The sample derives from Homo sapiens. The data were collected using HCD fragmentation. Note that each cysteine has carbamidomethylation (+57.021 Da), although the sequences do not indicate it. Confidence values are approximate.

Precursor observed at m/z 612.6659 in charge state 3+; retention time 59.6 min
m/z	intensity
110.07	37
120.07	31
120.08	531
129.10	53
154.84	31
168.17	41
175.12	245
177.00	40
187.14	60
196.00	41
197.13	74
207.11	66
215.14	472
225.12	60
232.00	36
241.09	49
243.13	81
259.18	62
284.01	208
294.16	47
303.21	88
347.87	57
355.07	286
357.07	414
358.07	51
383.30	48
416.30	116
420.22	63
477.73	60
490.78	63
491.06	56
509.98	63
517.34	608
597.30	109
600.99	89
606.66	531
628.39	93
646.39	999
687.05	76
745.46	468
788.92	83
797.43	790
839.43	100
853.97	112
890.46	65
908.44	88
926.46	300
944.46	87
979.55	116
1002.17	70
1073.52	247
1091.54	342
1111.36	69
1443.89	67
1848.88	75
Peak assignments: 175.12 y1+ +R, 303.21 y2+ +K, 416.30 y3+ +L, 517.34 y4+ +T, 259.18 y4++, 646.39 y5+ +E, 745.46 y6+ +V, 979.55 y8+ +SF, 797.43 y13++, 853.97 y14++ +L, 243.13 b2+ +EL, 944.46 b8+, 1091.54 b9+ +F, 788.92 y13-NH3++, 225.12 b2-H2O+, 597.30 b5-H2O+, 839.43 b7-H2O+, 420.22 b7-H2O++, 926.46 b8-H2O+, 1073.52 b9-H2O+, 215.14 a2+, 606.66 precursor-H2O+++, 120.08 Imm-F
Sequence: ELSERIESFVETLKR
Match probability: 0.99
Mods: none
Chemical formula: C80H134N22O27
Calculated monoisotopic mass: 1834.9789 Da
Precursor error: -1.6 ppm
Matched intensity: 72%
Bonds covered: 10 of 14